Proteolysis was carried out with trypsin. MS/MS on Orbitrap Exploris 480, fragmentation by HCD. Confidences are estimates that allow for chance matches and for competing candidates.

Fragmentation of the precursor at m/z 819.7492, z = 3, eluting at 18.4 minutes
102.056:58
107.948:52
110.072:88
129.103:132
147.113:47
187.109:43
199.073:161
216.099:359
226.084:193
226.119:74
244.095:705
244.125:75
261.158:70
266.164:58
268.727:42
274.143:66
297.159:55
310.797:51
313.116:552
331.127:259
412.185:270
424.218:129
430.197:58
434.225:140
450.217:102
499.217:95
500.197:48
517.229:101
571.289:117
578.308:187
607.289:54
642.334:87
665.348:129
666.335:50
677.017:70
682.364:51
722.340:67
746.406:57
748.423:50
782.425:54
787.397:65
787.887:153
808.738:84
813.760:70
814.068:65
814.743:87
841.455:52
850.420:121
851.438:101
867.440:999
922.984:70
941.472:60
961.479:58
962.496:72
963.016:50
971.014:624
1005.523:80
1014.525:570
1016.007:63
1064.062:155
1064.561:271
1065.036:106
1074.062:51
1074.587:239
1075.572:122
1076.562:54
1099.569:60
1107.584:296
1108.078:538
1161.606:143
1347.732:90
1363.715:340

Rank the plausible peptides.
  NESVSPAGSHKPNTAIPQAFYNK (99%)

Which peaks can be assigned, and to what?
147.113 -> y1+, 261.158 -> y2+, 424.218 -> y3+, 571.289 -> y4+, 642.334 -> y5+, 867.440 -> y7+, 434.225 -> y7++, 1363.715 -> y12+, 682.364 -> y12++, 746.406 -> y13++, 971.014 -> y18++, 1014.525 -> y19++, 1064.062 -> y20++, 1107.584 -> y21++, 244.095 -> b2+, 331.127 -> b3+, 430.197 -> b4+, 517.229 -> b5+, 129.103 -> y1-H2O+, 850.420 -> y7-NH3+, 962.496 -> y18-NH3++, 1005.523 -> y19-H2O++, 226.084 -> b2-H2O+, 313.116 -> b3-H2O+, 412.185 -> b4-H2O+, 499.217 -> b5-H2O+, 500.197 -> b5-NH3+, 787.397 -> b16-NH3++, 216.099 -> a2+, 813.760 -> parent-H2O+++, 814.068 -> parent-NH3+++, 187.109 -> int SV, 226.119 -> int PQ, 266.164 -> int HK, 274.143 -> int SVS, 297.159 -> int PQA, 578.308 -> int PAGSHK, 607.289 -> int PQAFY, 102.056 -> immonium E, 110.072 -> immonium H, 1064.561 -> y20++ isotope, 1108.078 -> y21++ isotope